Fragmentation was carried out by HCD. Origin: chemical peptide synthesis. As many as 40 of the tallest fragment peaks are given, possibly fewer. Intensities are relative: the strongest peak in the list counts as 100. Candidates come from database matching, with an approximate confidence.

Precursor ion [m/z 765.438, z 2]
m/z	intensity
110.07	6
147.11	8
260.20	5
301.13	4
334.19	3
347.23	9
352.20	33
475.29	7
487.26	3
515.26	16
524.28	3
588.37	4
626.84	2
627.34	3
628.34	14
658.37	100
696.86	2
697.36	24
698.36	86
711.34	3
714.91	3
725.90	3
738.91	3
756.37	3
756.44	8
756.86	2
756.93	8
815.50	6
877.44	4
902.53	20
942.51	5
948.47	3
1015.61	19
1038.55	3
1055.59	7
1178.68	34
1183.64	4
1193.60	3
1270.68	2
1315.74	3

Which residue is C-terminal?
Residue: lysine (K).

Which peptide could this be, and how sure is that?
TLHYLSNLIQSIK, probability 0.99

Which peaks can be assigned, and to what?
{"110.07": "imm. H", "147.11": "y1", "260.20": "y2", "301.13": "HY internal", "334.19": "b3-H2O", "347.23": "y3", "352.20": "b3", "475.29": "y4", "487.26": "a4", "515.26": "b4", "588.37": "y5", "626.84": "b11-H2O^2", "627.34": "b11-H2O^2 13C", "628.34": "b5", "658.37": "y11^2", "697.36": "b6-H2O", "714.91": "y12^2", "756.93": "prec-NH3^2", "815.50": "y7", "902.53": "y8", "942.51": "b8", "1015.61": "y9", "1038.55": "b9-NH3", "1055.59": "b9", "1178.68": "y10", "1183.64": "b10", "1270.68": "b11", "1315.74": "y11"}

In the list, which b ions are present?
b3, b4, b5, b8, b9, b10 and b11.

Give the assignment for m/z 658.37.
m/z 658.37 is labelled y11^2, which refers to the last 11 residues (HYLSNLIQSIK), charge 2+.